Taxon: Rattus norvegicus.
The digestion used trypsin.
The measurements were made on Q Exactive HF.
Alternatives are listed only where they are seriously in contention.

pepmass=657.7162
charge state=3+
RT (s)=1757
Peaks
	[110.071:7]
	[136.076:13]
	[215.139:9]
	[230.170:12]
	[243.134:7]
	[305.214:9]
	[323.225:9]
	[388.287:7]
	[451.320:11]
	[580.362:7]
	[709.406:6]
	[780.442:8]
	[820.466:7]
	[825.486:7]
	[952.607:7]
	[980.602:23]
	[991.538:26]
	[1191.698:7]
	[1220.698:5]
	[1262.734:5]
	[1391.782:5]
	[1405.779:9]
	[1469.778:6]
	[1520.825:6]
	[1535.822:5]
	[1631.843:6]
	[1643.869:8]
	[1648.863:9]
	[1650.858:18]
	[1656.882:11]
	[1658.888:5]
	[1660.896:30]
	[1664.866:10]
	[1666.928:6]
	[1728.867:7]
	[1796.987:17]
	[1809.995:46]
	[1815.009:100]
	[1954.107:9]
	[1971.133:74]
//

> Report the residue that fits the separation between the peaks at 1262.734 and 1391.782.
Between the peaks lies a gap of 129.048, matching glutamate (E), for which the residue mass is 129.043.

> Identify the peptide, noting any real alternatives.
(tmtpro)-NK(tmtpro)EPNAEEK(tmtpro)
Confidence: almost certain

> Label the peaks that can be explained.
1971.133 -> parent+, 991.538 -> y6+, 980.602 -> b3+, 451.320 -> y1+, 305.214 -> tag ion, 780.442 -> y4+, 952.607 -> a3+, 580.362 -> y2+, 1191.698 -> b5+, 1520.825 -> b8+, 709.406 -> y3+, 1391.782 -> b7+, 1262.734 -> b6+

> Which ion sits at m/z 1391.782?
m/z 1391.782 is identified as b7+, representing the first 7 residues (NKEPNAE), charge 1+.

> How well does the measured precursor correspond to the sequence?
The theoretical m/z is 657.7158, which gives an error of +0.7 ppm.

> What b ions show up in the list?
b3, b5, b6, b7 and b8.

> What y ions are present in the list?
y1, y2, y3, y4 and y6.